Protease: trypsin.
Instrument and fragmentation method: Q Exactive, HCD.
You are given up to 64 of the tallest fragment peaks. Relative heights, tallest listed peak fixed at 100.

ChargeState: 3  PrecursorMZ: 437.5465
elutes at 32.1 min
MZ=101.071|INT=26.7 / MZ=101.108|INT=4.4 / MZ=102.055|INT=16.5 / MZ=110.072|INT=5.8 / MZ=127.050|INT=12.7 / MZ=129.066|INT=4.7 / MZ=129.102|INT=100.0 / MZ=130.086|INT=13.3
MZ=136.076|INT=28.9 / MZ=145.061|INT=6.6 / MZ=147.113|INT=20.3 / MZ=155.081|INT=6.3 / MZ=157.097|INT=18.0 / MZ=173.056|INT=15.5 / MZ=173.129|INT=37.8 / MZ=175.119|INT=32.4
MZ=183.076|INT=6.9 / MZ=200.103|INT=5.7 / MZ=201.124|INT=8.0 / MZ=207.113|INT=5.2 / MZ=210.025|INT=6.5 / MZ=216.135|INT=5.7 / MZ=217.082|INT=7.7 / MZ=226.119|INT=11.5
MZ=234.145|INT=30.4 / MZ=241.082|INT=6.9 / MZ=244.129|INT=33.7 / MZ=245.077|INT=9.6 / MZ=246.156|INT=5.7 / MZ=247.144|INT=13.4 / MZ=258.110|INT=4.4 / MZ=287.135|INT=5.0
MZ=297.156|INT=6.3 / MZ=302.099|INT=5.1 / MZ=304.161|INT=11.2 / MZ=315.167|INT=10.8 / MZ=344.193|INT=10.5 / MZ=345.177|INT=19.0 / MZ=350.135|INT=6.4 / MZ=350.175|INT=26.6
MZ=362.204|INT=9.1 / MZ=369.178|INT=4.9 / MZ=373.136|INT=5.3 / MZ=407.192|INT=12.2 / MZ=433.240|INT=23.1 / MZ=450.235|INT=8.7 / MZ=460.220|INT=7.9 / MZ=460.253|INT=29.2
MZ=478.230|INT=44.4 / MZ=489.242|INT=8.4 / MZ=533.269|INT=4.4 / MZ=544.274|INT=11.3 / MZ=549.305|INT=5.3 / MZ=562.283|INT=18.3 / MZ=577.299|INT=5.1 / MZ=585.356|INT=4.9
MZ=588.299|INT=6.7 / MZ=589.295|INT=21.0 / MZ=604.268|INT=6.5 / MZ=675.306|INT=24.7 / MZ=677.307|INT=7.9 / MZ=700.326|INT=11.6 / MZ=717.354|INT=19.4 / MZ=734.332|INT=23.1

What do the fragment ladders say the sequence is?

The precursor's neutral mass is 1309.618 Da, given m/z 437.5465 and charge 3+.

Start at 19.018 (water plus a proton) and follow the y series from the C-terminus:
y1 147.113: +128.095 = K
y2 234.145: +87.032 = S
y3 362.204: +128.059 = Q
y4 433.240: +71.036 = A
y5 562.283: +129.043 = E
y6 677.307: +115.024 = D
y7 734.332: +57.025 = G
Remaining mass between the last y ion and MH+: 576.29 = a gap, left open

Take a proton (1.007) as the start and read the b series from the N-terminus:
b2 244.129: +243.122 = a gap that may be D + K, or R + S (this step gives no order)
b3 315.167: +71.038 = A
b4 478.230: +163.063 = Y
b5 577.299: +99.069 = V

These singly charged ions give only part of the sequence: {243.122}AYVGDEAQSK.

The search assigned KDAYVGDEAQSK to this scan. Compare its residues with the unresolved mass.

Gap 243.122 -> KD (243.122)
The whole peptide comes to 1309.615 Da, against 1309.618 measured.

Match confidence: 99%
Ions assigned:
y1-H2O	129.102
b4	478.230
b2	244.129
y2	234.145
Y immonium	136.076
Q immonium	101.071
y4	433.240
y7	734.332
y1	147.113
y3-NH3	345.177
y5	562.283
E immonium	102.055
y1-NH3	130.086
b2-H2O	226.119
y5-H2O	544.274
b3	315.167
y3-H2O	344.193
y3	362.204
a4	450.235
b4-H2O	460.220
y6	677.307
int DAY	350.135
b3-H2O	297.156
a2	216.135
int GDEA	373.136
a5	549.305
int GDE	302.099
b5	577.299
int AQS	287.135
a1	101.108